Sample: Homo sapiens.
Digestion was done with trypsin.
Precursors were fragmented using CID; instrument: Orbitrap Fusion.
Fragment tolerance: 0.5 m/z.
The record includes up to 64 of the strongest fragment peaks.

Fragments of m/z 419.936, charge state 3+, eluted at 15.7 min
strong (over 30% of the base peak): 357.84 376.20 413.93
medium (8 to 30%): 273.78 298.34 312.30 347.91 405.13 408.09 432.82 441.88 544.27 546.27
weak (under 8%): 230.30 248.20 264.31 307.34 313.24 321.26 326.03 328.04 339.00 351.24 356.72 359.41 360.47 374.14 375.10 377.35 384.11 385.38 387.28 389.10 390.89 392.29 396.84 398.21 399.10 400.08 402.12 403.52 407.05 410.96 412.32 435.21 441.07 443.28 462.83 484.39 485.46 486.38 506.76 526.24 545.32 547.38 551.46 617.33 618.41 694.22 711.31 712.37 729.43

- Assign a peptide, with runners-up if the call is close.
  [+229.1629]-AAATPAK[+42.0106]K[+229.1629]
Certainty: good
Also possible: none close

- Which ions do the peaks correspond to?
  273.78 is y2(2+) | 312.30 is b5-18(2+) | 321.26 is b5(2+) | 347.91 is b6-18(2+) | 356.72 is b6(2+) | 357.84 is y4(2+) | 376.20 is y1 | 377.35 is y1 iso1 | 408.09 is y5(2+) | 413.93 is parent-18(3+) | 432.82 is b7-18(2+) | 441.88 is b7(2+) | 544.27 is b4 | 545.32 is b4 iso1 | 546.27 is y2 | 547.38 is y2 iso1 | 617.33 is y3 | 618.41 is y3 iso1

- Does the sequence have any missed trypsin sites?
  None.

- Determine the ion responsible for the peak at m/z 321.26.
  The m/z 321.26 peak is b5(2+), meaning the first 5 residues (AAATP), charge 2+.

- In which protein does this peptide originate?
  Nucleolin (NCL, P19338), residues 89 to 96.